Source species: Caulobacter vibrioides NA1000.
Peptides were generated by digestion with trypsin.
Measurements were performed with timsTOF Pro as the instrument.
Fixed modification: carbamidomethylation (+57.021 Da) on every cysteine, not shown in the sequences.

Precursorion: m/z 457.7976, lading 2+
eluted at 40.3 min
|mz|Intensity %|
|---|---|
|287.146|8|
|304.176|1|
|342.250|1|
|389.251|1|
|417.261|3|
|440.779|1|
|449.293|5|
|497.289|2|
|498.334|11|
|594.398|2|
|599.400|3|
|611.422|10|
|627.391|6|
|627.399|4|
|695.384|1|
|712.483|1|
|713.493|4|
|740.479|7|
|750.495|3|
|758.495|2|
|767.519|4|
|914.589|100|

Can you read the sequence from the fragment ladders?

The precursor at m/z 457.7976, charge 2+, has a neutral mass of 913.581 Da.

From the C-terminus, the y series, with water plus one proton (19.018) as its origin:
y 498.334: +479.316 = a gap of unknown composition
y 611.422: +113.088 = L/I
y 767.519: +156.097 = R
Remainder from the last y ion to MH+: 147.07 = F

b ions in order from the N-terminus, measured from a proton (1.007):
b2 304.176: +303.169 = a gap, perhaps F + R
b3 417.261: +113.085 = L/I
b5 627.399: +210.138 = a gap, perhaps L/I + P
b6 740.479: +113.080 = L/I
Final b -> MH+ less water: 156.10 = R

Combined: FRL(210.138 Da)LR. These steps give only the mass of each gap. I and L are not distinguished.

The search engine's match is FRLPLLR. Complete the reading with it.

Gap 210.138 -> PL (210.137)
Calculated mass 913.586 Da; observed 913.581 Da.

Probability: 99%
Explained peaks:
ion	m/z
b2-NH3	287.15
b2	304.18
b3	417.26
precursor-NH3 2+	449.29
b4-NH3	497.29
y4	498.33
y5-NH3	594.40
a5	599.40
y5	611.42
b5	627.40
a6	712.48
b6	740.48
y6-NH3	750.50
y6	767.52
precursor	914.59